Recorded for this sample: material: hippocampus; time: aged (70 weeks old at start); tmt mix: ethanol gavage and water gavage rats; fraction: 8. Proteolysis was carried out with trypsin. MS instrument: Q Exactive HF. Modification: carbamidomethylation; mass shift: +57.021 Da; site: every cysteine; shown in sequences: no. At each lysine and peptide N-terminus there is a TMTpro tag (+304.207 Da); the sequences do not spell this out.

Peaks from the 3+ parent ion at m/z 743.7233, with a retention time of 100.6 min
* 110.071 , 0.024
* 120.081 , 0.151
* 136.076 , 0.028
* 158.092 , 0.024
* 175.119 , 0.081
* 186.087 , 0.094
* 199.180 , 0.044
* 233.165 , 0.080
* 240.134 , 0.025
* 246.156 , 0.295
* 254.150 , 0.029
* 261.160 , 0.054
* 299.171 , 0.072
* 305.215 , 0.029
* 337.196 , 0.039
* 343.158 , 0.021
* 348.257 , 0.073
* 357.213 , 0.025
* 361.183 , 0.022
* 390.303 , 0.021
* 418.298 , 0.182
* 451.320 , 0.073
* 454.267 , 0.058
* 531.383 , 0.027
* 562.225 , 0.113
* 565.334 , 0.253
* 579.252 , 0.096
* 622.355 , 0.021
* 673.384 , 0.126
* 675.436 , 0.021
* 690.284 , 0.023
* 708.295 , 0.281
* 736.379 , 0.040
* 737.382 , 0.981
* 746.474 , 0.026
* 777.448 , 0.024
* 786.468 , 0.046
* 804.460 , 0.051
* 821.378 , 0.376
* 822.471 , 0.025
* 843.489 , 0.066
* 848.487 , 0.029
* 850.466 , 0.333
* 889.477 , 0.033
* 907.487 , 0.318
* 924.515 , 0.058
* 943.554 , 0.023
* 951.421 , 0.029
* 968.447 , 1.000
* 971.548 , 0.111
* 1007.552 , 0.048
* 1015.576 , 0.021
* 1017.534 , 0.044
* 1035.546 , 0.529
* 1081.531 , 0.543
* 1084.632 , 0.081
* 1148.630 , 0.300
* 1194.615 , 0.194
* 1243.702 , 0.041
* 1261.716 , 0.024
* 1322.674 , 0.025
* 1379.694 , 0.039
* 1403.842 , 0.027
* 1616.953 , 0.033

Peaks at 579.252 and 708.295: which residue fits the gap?
The peaks are 129.043 apart, matching glutamate (E) with residue mass 129.043.

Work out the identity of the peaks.
mz,ion
175.119,y(1)
246.156,y(2)
361.183,y(3)
579.252,y(4)
708.295,y(5)
821.378,y(6)
968.447,y(7)
1081.531,y(8)
1194.615,y(9)
1322.674,y(10)
1379.694,y(11)
418.298,b(1)
565.334,b(2)
622.355,b(3)
737.382,b(4)
850.466,b(5)
907.487,b(6)
1035.546,b(7)
1148.630,b(8)
1261.716,b(9)
158.092,y(1)-NH3
562.225,y(4)-NH3
690.284,y(5)-H2O
951.421,y(7)-NH3
673.384,b(4)-CH4SO
786.468,b(5)-CH4SO
843.489,b(6)-CH4SO
889.477,b(6)-H2O
971.548,b(7)-CH4SO
1017.534,b(7)-H2O
1084.632,b(8)-CH4SO
1243.702,b(9)-H2O
390.303,a(1)
822.471,a(5)
1007.552,a(7)
186.087,GQ internal
233.165,IF-CO internal
261.160,IF internal
299.171,LGQ internal
120.081,Imm-F
305.215,intact tag

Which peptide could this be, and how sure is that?
* LM(ox)GDLGQLIFLEW(diox)DAR, 0.90